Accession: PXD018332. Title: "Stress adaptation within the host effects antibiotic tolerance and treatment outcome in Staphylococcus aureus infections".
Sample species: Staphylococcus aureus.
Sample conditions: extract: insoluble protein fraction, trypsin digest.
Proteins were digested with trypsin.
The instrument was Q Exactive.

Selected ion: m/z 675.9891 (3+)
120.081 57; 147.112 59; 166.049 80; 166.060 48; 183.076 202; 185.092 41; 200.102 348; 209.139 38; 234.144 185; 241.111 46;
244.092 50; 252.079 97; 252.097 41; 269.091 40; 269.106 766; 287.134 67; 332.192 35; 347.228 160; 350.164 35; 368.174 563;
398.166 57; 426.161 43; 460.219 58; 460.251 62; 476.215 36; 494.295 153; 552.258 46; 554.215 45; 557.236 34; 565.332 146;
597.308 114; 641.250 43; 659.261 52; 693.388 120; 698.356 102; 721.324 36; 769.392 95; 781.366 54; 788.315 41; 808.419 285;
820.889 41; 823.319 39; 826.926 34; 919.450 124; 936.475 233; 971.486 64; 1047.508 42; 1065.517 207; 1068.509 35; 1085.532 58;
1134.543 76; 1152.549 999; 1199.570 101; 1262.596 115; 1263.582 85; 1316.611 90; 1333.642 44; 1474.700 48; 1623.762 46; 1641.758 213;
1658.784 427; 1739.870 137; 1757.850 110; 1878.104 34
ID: MHVPSFQNNTTATHQNAK (prob. 0.99)
Precursor error: -1.6 ppm | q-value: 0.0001 | Precursor neutral mass: 2024.945 Da
Annotated peaks:
imm(F) 120.081
y1 147.112
int. PS 185.092
a2 241.111
b2 269.106
y3 332.192
b6^2+ 350.164
b3 368.174
int. PSFQ 460.219
y4 460.251
b5 552.258
y5 597.308
y6 698.356
y7 769.392
y14^2+ 781.366
y15-H2O^2+ 820.889
y9 971.486
y10-NH3 1068.509
y10 1085.532
y11 1199.570
y13 1474.700
y15-NH3 1641.758
y15 1658.784
y16 1757.850